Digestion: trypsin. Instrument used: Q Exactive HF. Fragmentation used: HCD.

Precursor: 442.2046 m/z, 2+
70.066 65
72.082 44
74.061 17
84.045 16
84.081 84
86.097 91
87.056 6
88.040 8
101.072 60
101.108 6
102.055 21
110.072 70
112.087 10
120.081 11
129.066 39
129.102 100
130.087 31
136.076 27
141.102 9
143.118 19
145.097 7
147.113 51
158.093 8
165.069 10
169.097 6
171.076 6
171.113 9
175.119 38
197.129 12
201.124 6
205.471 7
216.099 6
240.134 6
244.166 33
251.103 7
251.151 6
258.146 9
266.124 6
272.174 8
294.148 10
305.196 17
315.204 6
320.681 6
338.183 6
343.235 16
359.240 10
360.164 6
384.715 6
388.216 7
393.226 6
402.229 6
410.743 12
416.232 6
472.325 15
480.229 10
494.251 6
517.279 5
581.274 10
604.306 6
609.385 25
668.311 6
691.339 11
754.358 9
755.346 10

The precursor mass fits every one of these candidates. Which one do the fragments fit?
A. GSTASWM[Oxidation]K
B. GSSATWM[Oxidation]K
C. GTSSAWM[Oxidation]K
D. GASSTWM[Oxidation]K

D fits best. How many b and y ions does each candidate match? 3 for A, 4 for B, 3 for C and 8 for D.

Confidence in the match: very strong, 99%
Peak annotations:
* 74.06 = immonium T
* 84.08 = immonium K-NH3
* 101.07 = a2
* 101.11 = immonium K
* 129.07 = b2
* 129.10 = y1-H2O
* 130.09 = y1-NH3
* 147.11 = y1
* 216.10 = b3
* 294.15 = y2
* 416.23 = y3-CH4SO
* 480.23 = y3
* 517.28 = y4-CH4SO
* 581.27 = y4
* 604.31 = y5-CH4SO
* 668.31 = y5
* 691.34 = y6-CH4SO
* 755.35 = y6